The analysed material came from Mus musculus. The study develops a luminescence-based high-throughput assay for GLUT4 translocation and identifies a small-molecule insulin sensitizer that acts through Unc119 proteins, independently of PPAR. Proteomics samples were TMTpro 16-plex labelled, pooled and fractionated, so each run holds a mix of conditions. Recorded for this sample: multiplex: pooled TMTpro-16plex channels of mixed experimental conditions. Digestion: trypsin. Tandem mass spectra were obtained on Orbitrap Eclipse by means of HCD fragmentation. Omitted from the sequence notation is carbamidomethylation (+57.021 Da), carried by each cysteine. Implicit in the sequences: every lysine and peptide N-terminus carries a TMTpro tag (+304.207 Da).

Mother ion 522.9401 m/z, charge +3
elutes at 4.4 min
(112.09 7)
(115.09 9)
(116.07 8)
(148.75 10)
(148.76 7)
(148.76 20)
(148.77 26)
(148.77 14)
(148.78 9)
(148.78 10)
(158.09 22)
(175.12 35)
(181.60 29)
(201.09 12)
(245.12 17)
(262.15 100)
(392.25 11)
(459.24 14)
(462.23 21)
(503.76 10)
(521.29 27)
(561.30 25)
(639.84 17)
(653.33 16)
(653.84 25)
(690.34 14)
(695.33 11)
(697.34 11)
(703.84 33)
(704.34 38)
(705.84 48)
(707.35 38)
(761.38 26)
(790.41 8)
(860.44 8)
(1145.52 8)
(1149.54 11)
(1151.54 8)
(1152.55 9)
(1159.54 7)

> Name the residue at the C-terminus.
Arginine, written R.

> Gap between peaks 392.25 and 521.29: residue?
A residue mass of 129.04, that of glutamate (E), matches the observed gap of 129.04.

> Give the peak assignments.
175.12 (y1+); 262.15 (y2+); 462.23 (y4+); 561.30 (y5+); 690.34 (y6+); 761.38 (y7+); 459.24 (y8++); 392.25 (b1+); 521.29 (b2+); 503.76 (b6++); 653.33 (b9++); 158.09 (y1-NH3+); 245.12 (y2-NH3+); 860.44 (b5-NH3+); 201.09 (int(AE)); 112.09 (immonium R-NH3)

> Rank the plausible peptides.
SEERAEVAESR - near certain, 99%

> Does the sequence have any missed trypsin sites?
1, located after R4.

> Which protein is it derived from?
Isoform 2 of Tropomyosin beta chain (Tpm2, P58774-2), residues 179 to 189 (shared; other genes: 1).